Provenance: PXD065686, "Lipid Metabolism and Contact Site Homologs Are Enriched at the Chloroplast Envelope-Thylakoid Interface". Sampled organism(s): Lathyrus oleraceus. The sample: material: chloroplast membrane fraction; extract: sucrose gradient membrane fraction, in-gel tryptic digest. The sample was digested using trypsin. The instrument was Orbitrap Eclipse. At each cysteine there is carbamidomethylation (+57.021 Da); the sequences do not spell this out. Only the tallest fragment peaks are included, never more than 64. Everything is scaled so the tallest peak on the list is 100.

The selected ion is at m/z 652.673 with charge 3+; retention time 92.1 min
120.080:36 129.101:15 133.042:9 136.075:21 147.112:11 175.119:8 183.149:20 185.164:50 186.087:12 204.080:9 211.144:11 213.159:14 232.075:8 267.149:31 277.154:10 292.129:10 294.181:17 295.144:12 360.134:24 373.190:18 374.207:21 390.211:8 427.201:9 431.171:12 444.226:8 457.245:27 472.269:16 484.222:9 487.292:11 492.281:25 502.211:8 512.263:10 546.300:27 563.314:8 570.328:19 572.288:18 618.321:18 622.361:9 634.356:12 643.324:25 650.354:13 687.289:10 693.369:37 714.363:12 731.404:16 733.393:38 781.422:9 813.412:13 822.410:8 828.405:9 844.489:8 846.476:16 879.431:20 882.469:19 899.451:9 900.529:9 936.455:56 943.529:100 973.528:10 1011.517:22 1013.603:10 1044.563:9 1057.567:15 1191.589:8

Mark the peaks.
120.080 imm. F
129.101 y1-H2O+
133.042 imm. C(cam)
136.075 imm. Y
147.112 y1+
183.149 internal PL-CO
185.164 a2+
186.087 internal AN
204.080 internal CA-CO
211.144 internal PL
213.159 b2+
232.075 internal CA
277.154 y2-NH3+
294.181 y2+
360.134 internal CAQ
373.190 b3+
374.207 internal PLY
431.171 internal CAQA
444.226 b4+
457.245 y3+
472.269 y7++
487.292 internal PLYL
570.328 y4+
572.288 b5+
643.324 b6+
650.354 internal PLYLY
714.363 b7+
733.393 y5+
828.405 b8+
846.476 y6+
943.529 y7+
1057.567 y8+

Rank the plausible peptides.
LVCAQAANANPLYLYFK
Confidence in the match: very strong, 99%
Apparently also in the isolation window: FFETFAAPFTK, charge 2, m/z 653.33; its peaks: b2+ 295.144, y4+ 492.281, y6+ 634.356, y7+ 781.422, y8+ 882.469, y9+ 1011.517